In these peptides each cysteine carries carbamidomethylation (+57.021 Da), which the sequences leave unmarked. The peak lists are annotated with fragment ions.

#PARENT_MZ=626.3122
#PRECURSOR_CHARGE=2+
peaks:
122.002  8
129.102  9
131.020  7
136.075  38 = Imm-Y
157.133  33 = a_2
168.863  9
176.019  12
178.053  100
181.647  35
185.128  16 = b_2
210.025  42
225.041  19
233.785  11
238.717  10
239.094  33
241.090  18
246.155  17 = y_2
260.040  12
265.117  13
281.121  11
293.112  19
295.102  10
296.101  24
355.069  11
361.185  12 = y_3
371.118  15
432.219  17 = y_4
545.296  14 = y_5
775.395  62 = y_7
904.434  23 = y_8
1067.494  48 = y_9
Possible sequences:
#1 ALYETELADAR, firm
Chemical formula: C54H86N14O20
Calculated mass: 1250.6143 Da
Share of listed intensity explained: 39%
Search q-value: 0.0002
From protein: Lamin-B1 (LMNB1, P20700)
Position in protein: 80-90
Residues the ladder does not order: A1-L2, T5-E6, A10-R11

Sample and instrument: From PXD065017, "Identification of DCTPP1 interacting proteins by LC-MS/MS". Origin (species): Homo sapiens. The study identifies proteins interacting with DCTPP1 in a human first-trimester extravillous trophoblast cell line, to explain how DCTPP1 protects against oxidative stress and apoptosis. HA-tagged DCTPP1 was immunoprecipitated with anti-HA beads and compared with control immunoprecipitates, three replicates each, by label-free LC-MS/MS. The proteins were cleaved with trypsin. Instrument: Orbitrap Eclipse. Where isotope peaks gave a fragment's charge, it was converted to its singly charged m/z.